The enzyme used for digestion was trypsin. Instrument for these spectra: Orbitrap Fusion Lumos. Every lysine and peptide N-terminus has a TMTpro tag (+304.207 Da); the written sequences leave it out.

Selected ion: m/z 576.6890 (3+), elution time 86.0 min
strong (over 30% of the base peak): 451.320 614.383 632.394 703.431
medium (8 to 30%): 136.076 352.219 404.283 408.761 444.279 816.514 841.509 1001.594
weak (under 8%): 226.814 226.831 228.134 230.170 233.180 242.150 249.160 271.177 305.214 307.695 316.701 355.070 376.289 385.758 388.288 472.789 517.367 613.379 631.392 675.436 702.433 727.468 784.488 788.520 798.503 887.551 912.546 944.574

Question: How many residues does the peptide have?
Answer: The peptide is 11 residues long.

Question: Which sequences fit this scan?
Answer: VIDALAGGLYK
Est. probability: 0.99

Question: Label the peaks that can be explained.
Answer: {"y_1": 451.32, "y_2": 614.38, "y_2²⁺": 307.70, "y_3": 727.47, "y_4": 784.49, "y_5": 841.51, "y_6": 912.55, "b_1": 404.28, "b_2": 517.37, "b_3": 632.39, "b_4": 703.43, "b_5": 816.51, "b_6": 887.55, "b_7": 944.57, "b_8": 1001.59, "b_5-H2O": 798.50, "a_1": 376.29, "a_4": 675.44, "a_5": 788.52, "internal-GGL": 228.13, "internal-LAG": 242.15, "imm. Y": 136.08, "intact tag": 305.21}

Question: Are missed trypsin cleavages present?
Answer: None present.

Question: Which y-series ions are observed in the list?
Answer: y1, y2, y3, y4, y5 and y6.